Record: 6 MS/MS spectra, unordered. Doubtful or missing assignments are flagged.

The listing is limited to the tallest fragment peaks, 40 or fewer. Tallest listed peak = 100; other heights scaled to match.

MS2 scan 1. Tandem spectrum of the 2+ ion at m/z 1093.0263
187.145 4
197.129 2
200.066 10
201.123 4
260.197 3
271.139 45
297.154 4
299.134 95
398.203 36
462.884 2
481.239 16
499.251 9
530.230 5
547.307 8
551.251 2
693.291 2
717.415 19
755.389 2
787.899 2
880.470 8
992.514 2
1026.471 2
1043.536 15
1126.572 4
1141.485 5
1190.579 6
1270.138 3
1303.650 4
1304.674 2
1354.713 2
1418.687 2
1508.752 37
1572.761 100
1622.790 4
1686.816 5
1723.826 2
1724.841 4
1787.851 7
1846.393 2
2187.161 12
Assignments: y14 (1572.761) | b3 (299.134) | a3 (271.139) | y14-CH4SO (1508.752) | b4 (398.203) | y7 (717.415) | b5-H2O (481.239) | y9 (1043.536) | b2 (200.066) | b5 (499.251) | y8 (880.470) | y5 (547.307) | y16 (1787.851) | y10 (1190.579) | internal-PGDLM[+15.9949] (530.230) | y15 (1686.816) | internal-VT (201.123) | y10-CH4SO (1126.572) | y11 (1303.650) | y2 (260.197) | internal-PGDLM[+15.9949]Y (693.291) | y12 (1418.687)
Call: [+27.9949]-GNVVTNPGDLM[+15.9949]YYGIDATIK - 90%
Molecular formula: C96H149N23O33S
Bond coverage: 13 of 19
Order taken from the database: G1-N2, P7-G8, G14-I15, D16-T18, I19-K20

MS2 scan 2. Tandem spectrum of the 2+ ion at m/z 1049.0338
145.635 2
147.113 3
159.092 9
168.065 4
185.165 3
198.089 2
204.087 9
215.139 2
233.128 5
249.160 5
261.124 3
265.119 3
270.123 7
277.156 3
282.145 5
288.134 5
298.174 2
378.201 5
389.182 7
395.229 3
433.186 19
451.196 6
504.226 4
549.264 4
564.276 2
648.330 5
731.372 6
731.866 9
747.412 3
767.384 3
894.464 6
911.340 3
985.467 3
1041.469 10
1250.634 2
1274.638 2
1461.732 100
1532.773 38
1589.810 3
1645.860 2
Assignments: y13 (1461.732) | y14 (1532.773) | b3-H2O (433.186) | Imm-W (159.092) | b2-H2O (270.123) | y13++ (731.372) | y8 (894.464) | b3 (451.196) | b2 (288.134) | internal-TYI (378.201) | internal-YI-CO (249.160) | y6 (648.330) | y5 (549.264) | internal-TY (265.119) | internal-YI (277.156) | b4 (564.276) | y11 (1250.634) | y15 (1645.860)
Call: WTYIAPNQDIFVVESGTR with an M+1 precursor - 90%
Molecular formula: C96H142N24O29
Bond coverage: 8 of 17
Order taken from the database: W1-T2, P6-N7, Q8-I10, F11-V12, E14-R18

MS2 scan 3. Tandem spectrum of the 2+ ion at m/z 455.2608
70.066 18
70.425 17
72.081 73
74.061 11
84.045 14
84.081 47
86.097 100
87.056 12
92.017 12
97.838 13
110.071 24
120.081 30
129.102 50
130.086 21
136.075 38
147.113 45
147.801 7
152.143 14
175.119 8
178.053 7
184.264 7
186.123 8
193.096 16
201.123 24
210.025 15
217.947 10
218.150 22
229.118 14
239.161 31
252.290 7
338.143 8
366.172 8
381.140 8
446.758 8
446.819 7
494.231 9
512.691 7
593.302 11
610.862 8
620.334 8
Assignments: Imm-V (72.081) | y1-H2O (129.102) | Imm-K-NH3 (84.081) | y1 (147.113) | a2 (201.123) | Imm-H (110.071) | y2 (218.150) | y1-NH3 (130.086) | b2 (229.118) | Imm-Q-NH3 (84.045) | Imm-T (74.061) | b5 (593.302) | b4 (494.231) | b3 (366.172)
Call: [+27.9949]-VTHQVVAK - 80% / VT[+27.9949]HQVVAK - 5% / other - 15%

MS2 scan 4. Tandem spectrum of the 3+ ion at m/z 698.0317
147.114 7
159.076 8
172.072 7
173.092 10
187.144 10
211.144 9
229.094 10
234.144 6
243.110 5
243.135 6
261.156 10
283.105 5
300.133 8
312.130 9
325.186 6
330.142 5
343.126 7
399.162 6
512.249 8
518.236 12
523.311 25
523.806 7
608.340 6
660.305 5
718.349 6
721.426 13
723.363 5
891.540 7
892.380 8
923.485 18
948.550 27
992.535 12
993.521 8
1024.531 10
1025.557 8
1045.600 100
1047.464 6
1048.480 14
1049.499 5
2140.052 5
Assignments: y10 (1045.600) | y9 (948.550) | y10++ (523.311) | y6 (721.426) | internal-NN (229.094) | b4-H2O (312.130) | b6-H2O (512.249) | internal-SA (159.076) | y8 (891.540) | y1 (147.114) | b2 (172.072) | y2 (234.144) | y5 (608.340) | internal-PGGI (325.186) | b5-H2O (399.162) | b4 (330.142)
Call: [+57.0215]-GGSASIFANNAPGGIINFISK - 35% / other - 65%

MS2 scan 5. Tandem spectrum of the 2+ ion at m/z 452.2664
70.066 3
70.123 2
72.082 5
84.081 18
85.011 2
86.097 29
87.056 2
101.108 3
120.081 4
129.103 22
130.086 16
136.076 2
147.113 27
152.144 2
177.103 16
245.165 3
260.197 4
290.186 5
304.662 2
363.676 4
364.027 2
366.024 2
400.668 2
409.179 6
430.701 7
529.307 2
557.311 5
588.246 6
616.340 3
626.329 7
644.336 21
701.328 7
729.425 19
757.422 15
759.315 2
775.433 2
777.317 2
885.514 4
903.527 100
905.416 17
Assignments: prec (903.527) | Imm-L/I (86.097) | y1 (147.113) | y1-H2O (129.103) | b6 (644.336) | a7 (729.425) | Imm-K-NH3 (84.081) | y1-NH3 (130.086) | b7 (757.422) | b6-H2O (626.329) | y2 (260.197) | a6 (616.340) | Imm-K (101.108)
Call: RADLTSLK - 30% / other - 70%

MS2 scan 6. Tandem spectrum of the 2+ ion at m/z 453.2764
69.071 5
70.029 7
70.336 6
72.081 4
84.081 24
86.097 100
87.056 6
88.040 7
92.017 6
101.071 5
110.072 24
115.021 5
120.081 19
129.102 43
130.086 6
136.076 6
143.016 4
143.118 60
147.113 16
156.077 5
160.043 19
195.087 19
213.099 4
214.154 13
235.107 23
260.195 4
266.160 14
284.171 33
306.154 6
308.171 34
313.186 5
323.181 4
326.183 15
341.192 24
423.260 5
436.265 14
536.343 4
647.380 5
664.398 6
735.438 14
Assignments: Imm-L/I (86.097) | a1 (143.118) | y1-H2O (129.102) | Imm-K-NH3 (84.081) | y1 (147.113) | y7 (735.438) | a2 (214.154) | Imm-Y (136.076) | y1-NH3 (130.086) | y6 (664.398) | y6-NH3 (647.380) | b3 (313.186) | y3 (423.260) | Imm-V (72.081) | y2 (260.195)
Call: [+42.0106]-KAAVAYLK - 40% / K[+42.0106]AAVAYLK - 35% / other - 25%

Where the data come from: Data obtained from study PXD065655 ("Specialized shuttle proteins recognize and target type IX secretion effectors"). The analysed material came from Flavobacterium johnsoniae. Proteolysis: trypsin. MS/MS acquired on Q Exactive Plus. The peak lists were processed by MaxQuant, which moves fragments of known charge to their 1+ m/z.